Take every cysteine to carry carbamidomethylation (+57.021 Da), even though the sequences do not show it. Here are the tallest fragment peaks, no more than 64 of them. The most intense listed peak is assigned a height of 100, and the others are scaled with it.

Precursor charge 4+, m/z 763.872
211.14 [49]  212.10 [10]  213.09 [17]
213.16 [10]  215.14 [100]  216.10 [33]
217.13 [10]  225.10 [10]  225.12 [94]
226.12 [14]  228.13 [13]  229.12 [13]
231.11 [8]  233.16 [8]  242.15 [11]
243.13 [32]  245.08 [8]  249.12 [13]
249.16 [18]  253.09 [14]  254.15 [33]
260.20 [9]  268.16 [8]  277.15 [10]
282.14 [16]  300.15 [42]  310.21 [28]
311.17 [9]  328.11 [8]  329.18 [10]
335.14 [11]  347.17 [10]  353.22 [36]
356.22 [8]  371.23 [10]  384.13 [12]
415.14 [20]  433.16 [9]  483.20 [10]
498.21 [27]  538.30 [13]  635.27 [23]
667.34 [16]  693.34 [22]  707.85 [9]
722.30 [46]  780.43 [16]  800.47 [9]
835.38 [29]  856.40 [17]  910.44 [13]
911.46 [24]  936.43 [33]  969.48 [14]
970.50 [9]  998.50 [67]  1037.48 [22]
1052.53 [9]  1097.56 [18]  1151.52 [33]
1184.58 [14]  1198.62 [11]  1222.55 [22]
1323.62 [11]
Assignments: 498.21 -> y3 +YCR, 635.27 -> y4 +H, 722.30 -> y5 +S, 835.38 -> y6 +L, 936.43 -> y7 +T, 1037.48 -> y8 +T, 1151.52 -> y9 +N, 1222.55 -> y10 +A, 243.13 -> b2 +EL, 300.15 -> b3 +G, 225.12 -> b2-H2O, 282.14 -> b3-H2O, 215.14 -> a2, 211.14 -> internal PI, 213.16 -> internal IV, 216.10 -> internal NT, 225.10 -> internal SH, 231.11 -> internal VM, 249.12 -> internal FT, 249.16 -> internal YL-CO, 253.09 -> internal HD, 254.15 -> internal GVP, 277.15 -> internal YL, 310.21 -> internal VPI, 329.18 -> internal LTGG, 384.13 -> internal MHD, 693.34 -> internal PIVMHD
Peptide matches:
* ELGVPIVMHDYLTGGFTANTTLSHYCR (prob. 0.90)
Monoisotopic mass: 3051.4583 Da
Matched intensity: 60%
Bond coverage: 10 of 26
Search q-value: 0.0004

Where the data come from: Enzyme used for proteolysis: trypsin. Fragmentation used: HCD.